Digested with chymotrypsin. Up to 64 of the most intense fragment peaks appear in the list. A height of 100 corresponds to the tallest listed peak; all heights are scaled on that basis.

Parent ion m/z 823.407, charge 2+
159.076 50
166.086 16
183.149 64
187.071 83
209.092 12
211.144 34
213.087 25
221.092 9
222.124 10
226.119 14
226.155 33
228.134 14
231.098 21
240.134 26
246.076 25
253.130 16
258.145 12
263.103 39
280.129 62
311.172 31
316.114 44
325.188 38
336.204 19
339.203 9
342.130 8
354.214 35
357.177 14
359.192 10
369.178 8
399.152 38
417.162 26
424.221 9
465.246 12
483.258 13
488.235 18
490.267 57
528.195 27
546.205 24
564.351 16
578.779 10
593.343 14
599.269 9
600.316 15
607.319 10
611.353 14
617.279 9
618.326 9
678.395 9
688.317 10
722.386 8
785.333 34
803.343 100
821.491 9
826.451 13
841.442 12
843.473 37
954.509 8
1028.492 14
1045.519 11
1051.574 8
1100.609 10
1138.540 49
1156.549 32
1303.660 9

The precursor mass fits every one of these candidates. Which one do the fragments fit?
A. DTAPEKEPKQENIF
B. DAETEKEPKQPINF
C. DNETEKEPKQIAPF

B, DAETEKEPKQPINF.

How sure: 99%
Fragment ions:
159.076 a2
166.086 y1
183.149 int(PI-CO)
187.071 b2
211.144 int(PI)
213.087 int(ET-H2O)
226.119 int(QP)
226.155 int(PK)
228.134 int(IN)
231.098 int(ET)
240.134 int(EK-H2O)
258.145 int(EK)
263.103 y2-NH3
280.129 y2
316.114 b3
325.188 int(PIN)
339.203 int(QPI)
354.214 int(PKQ)
359.192 int(TEK)
399.152 b4-H2O
417.162 b4
483.258 int(EPKQ)
488.235 int(ETEK)
490.267 y4
528.195 b5-H2O
546.205 b5
564.351 int(PKQPI)
578.779 b10++
618.326 y5
678.395 int(PKQPIN)
785.333 b7-H2O
803.343 b7
826.451 y7-NH3
843.473 y7
954.509 y8-H2O
1028.492 b9
1100.609 y9
1138.540 b10-H2O
1156.549 b10